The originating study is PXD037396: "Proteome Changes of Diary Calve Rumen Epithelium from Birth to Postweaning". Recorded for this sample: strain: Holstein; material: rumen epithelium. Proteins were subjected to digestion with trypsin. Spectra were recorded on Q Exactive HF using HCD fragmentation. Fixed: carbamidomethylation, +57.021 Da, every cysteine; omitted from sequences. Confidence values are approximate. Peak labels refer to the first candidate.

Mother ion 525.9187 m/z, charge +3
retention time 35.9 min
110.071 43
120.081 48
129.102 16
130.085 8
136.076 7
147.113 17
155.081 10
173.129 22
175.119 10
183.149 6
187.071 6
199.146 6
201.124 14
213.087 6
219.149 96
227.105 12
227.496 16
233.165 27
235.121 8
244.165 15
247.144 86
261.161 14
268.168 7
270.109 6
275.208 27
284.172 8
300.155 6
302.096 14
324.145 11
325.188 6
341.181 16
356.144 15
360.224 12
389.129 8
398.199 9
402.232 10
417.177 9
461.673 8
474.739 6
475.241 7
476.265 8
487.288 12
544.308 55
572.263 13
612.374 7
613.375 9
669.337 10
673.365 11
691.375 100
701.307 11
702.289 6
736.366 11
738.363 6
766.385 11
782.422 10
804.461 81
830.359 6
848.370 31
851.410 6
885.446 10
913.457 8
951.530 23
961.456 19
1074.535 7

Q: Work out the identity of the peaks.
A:
110.071: H immonium
120.081: F immonium
129.102: y1-H2O
130.085: y1-NH3
147.113: y1
173.129: a2
201.124: b2
284.172: y2
300.155: internal-GEL
302.096: internal-DGE
389.129: internal-SDGE
572.263: y5
701.307: y6
830.359: y7-H2O
848.370: y7
961.456: y8
1074.535: y9

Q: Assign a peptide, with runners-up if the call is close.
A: LSDGELLFECAGHK
Confidence: secure, 99%
Not ruled out: none found

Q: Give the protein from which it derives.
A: Angio-associated migratory cell protein (AAMP, Q3SZK1), residues 121 to 134.

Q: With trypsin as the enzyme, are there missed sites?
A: No site was missed.

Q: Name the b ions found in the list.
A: b2.

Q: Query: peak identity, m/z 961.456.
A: m/z 961.456 is identified as y8, representing the last 8 residues (LFECAGHK), charge 1+.